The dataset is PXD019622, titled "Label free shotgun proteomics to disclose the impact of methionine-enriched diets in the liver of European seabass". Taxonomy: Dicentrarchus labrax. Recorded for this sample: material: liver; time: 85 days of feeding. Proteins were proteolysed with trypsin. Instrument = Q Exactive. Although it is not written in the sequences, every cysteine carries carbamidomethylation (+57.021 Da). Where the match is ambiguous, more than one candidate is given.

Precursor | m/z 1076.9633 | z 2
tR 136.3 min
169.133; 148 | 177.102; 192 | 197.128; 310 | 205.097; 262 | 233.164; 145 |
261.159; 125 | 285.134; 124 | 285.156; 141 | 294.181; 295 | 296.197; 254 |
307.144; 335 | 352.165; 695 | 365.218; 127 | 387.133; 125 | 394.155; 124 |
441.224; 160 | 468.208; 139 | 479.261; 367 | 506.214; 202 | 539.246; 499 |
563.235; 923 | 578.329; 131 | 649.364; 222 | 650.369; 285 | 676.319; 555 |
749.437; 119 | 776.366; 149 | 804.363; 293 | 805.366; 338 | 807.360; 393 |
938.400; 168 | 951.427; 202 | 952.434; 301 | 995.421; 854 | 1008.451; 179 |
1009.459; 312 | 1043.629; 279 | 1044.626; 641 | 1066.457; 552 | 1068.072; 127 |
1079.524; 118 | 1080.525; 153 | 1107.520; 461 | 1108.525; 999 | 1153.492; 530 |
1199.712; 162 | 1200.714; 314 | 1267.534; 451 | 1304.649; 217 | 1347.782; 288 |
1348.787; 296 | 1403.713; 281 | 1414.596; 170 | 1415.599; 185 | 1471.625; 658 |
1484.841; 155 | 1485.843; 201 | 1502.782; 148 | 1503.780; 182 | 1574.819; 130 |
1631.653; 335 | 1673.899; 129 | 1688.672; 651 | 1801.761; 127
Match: GFFLGCGFNSAGMMLGGGCGR
Conf.: high
Alternatives: none in contention
Modifications: only the fixed ones; Monoisotopic mass: 2151.9111 Da; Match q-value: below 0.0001; Protein match: Sarcosine dehydrogenase, mitochondrial (sardh, A0A8C4NZ72)
Peak annotations:
506.21,y5
563.24,y6
676.32,y7
807.36,y8
938.40,y9
995.42,y10
1066.46,y11
1153.49,y12
1267.53,y13
1414.60,y14
1471.63,y15
1631.65,y16
1688.67,y17
1801.76,y18
205.10,b2
352.17,b3
177.10,a2
233.16,int FL-CO
261.16,int FL
285.16,int LGGG
1415.60,y14 13C